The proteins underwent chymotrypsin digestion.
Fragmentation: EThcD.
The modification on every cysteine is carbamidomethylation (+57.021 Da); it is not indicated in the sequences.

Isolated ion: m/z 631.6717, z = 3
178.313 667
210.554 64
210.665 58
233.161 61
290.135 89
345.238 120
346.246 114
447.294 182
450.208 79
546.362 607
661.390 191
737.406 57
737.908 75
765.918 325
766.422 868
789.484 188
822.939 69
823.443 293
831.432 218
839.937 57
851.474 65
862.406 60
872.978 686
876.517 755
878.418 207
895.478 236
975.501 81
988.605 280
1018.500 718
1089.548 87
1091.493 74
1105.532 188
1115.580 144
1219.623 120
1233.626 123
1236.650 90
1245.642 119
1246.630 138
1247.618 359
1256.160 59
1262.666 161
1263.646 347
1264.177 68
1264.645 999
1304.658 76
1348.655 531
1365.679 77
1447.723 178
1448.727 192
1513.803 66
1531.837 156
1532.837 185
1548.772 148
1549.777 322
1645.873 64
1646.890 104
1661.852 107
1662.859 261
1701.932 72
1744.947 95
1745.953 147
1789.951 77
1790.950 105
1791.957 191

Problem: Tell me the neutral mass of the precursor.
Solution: M = (m/z − 1.00728) × 3 = 1891.993 Da.

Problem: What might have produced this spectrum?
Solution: SKLTVDKSRWQQGNVF
Certainty: 0.99

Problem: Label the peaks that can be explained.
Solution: 878.418 y7 | 862.406 z7 | 1018.500 z8 | 1105.532 z9 | 1233.626 z10 | 1348.655 z11 | 1447.723 z12 | 1548.772 z13 | 1661.852 z14 | 831.432 z14++ | 1789.951 z15 | 895.478 z15++ | 233.161 c2 | 346.246 c3 | 447.294 c4 | 546.362 c5 | 661.390 c6 | 789.484 c7 | 876.517 c8 | 737.908 c12++ | 1531.837 c13 | 766.422 c13++ | 1645.873 c14 | 823.443 c14++ | 1744.947 c15 | 872.978 c15++ | 1448.727 z12+H | 1549.777 z13+H | 1662.859 z14+H | 1790.950 z15+H | 345.238 c3-H | 1532.837 c13 M+1 | 1646.890 c14 M+1 | 1745.953 c15 M+1 | 1791.957 z15+H M+1

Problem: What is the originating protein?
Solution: Immunoglobulin gamma-1 heavy chain (P0DOX5), residues 410 to 425; it is shared, with other genes numbering 2.

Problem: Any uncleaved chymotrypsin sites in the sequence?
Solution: Uncut after L3 and W10; total 2.

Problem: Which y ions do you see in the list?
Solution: y7.

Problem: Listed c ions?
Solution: c2, c3, c4, c5, c6, c7, c8, c12, c13, c14 and c15.